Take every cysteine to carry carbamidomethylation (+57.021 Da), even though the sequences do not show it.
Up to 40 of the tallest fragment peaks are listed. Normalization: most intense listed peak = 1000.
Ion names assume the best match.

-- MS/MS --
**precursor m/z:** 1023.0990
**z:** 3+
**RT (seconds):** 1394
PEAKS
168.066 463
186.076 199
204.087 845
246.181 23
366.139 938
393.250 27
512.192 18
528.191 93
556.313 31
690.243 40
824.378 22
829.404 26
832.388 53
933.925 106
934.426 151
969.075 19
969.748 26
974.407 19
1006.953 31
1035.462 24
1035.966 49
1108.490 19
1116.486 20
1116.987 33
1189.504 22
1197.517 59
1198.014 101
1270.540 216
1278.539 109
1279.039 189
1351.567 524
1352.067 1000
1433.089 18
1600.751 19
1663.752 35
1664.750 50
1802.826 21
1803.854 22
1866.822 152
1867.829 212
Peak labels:
ion	m/z
y2	246.181
y3	393.250
y4	556.313
y7	829.404
HexNAc-2H2O	168.066
HexNAc-H2O	186.076
HexNAc	204.087
HexHexNAc	366.139
HexHexNAcFuc	512.192
Hex2HexNAc	528.191
Y0++	832.388
Y1++	933.925
Y1+Fuc++	1006.953
Y4++	1197.517
Y1++ M+1	934.426
Y4++ M+1	1198.014
Proposed peptide: LAFQNM[Oxidation]N[Glycan:HexNAc3Hex4Fuc1]GSEYFVK
Match confidence: 0.90
Mods: oxidation on M6 and an N-glycan of composition HexNAc3Hex4Fuc1 on N7 | Elemental formula: C129H199N21O62S | Share of listed intensity explained: 53% | Bond coverage: 4 of 13 | Taxon: Homo sapiens

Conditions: Sample source (organism): Homo sapiens. Protease for the digest: trypsin. Analysis was carried out on Orbitrap Fusion.